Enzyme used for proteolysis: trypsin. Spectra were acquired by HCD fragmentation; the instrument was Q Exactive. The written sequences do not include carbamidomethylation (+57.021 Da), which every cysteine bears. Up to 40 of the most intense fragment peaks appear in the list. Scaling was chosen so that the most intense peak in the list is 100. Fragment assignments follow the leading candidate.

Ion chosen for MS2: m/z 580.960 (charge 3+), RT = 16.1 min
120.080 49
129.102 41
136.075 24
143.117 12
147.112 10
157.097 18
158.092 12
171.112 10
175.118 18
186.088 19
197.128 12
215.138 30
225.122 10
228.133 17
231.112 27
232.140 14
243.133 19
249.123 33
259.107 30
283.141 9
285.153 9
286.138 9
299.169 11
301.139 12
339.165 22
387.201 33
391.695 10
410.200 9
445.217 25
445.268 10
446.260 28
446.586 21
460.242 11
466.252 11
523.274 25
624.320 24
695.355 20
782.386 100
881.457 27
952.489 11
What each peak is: 175.118 (y1), 232.140 (y2), 466.252 (y4), 523.274 (y5), 624.320 (y6), 695.355 (y7), 782.386 (y8), 391.695 (y8²⁺), 881.457 (y9), 952.489 (y10), 158.092 (y1-NH3), 259.107 (b2-H2O), 249.123 (a2), 129.102 (int. GV-CO), 143.117 (int. AV-CO), 157.097 (int. GV), 171.112 (int. AV), 186.088 (int. NA), 215.138 (int. EL-CO), 225.122 (int. EL-H2O), 228.133 (int. LN), 243.133 (int. EL), 285.153 (int. NAV), 286.138 (int. GVE), 299.169 (int. LNA), 120.080 (imm(F))
Putative IDs:
1. EFGVELNAVSATGPHGR | 99%
Elemental formula: C75H117N23O25
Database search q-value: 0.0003
Neutral mass: 1739.858 Da
Residues whose order the peaks leave open: E1-N7, P14-H15